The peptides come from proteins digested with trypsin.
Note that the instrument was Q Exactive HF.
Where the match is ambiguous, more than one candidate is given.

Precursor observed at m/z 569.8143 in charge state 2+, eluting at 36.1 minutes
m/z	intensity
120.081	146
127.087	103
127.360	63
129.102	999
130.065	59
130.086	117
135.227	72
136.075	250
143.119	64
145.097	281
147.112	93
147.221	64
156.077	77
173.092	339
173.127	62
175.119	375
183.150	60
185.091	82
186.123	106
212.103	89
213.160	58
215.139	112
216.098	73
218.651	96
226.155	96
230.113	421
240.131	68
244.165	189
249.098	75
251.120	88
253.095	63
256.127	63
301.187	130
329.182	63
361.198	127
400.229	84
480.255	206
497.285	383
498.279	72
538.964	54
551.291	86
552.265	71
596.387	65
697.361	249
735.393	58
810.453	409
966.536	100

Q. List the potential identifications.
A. TAGVLEAPPQR
Confidence: 0.99
Other contenders: n/a

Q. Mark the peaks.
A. b3 230.113 | y7 810.453 | y4 497.285 | y1 175.119 | b2 173.092 | a2 145.097 | y6 697.361 | y4-NH3 480.255 | a4 301.187 | y9 966.536 | b3-H2O 212.103 | y5-NH3 551.291 | y3 400.229 | b4 329.182 | int. VL 213.160

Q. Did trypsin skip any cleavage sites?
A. Zero.

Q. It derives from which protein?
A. Pumilio domain-containing protein C56F2.08c (Aud_000672, A0A8E0QLL2, Aspergillus udagawae), residues 396 to 406 (shared; other genes: 6).

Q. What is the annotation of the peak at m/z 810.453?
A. It is y7 at m/z 810.453: the last 7 residues (LEAPPQR), charge 1+.

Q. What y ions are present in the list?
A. y1, y3, y4, y6, y7 and y9.